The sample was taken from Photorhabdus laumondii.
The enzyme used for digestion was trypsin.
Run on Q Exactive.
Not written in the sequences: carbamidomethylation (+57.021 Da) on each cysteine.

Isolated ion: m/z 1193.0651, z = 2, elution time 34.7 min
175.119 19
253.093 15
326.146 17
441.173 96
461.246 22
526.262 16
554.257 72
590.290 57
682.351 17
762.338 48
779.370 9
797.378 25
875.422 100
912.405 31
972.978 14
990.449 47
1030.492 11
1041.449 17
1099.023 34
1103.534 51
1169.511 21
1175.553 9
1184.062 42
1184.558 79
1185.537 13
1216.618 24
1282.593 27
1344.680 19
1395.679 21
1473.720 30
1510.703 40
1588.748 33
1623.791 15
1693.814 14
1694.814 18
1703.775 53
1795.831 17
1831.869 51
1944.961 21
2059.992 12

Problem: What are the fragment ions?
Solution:
175.119 → y1 +R
461.246 → y4 +SAQ
590.290 → y5 +E
762.338 → y7 +GD
875.422 → y8 +L
990.449 → y9 +D
1103.534 → y10 +L
1216.618 → y11 +I
1344.680 → y12 +Q
1473.720 → y13 +E
1588.748 → y14 +D
1703.775 → y15 +D
1831.869 → y16 +K
1944.961 → y17 +I
972.978 → y17(2+)
2059.992 → y18 +D
1030.492 → y18(2+)
1099.023 → y19(2+) +H
326.146 → b3 +STH
441.173 → b4 +D
554.257 → b5 +I
682.351 → b6 +K
797.378 → b7 +D
912.405 → b8 +D
1041.449 → b9 +E
1169.511 → b10 +Q
1282.593 → b11 +I
1395.679 → b12 +L
1510.703 → b13 +D
1623.791 → b14 +L
1795.831 → b16 +GD
779.370 → b7-18
526.262 → a5
1184.062 → precursor-18(2+)
1184.558 → precursor-17(2+)
253.093 → internal HD

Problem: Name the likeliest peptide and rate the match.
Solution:
1. STHDIKDDEQILDLGDESAQR | firm

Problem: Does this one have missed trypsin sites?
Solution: 1 in total, after K6.

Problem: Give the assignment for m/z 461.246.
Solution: m/z 461.246 is labelled y4, which refers to the last 4 residues (SAQR), charge 1+.

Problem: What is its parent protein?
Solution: Phosphoglycerate kinase (pgk, Q7N7Z5), residues 273 to 293.

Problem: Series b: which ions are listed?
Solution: b3, b4, b5, b6, b7, b8, b9, b10, b11, b12, b13, b14 and b16.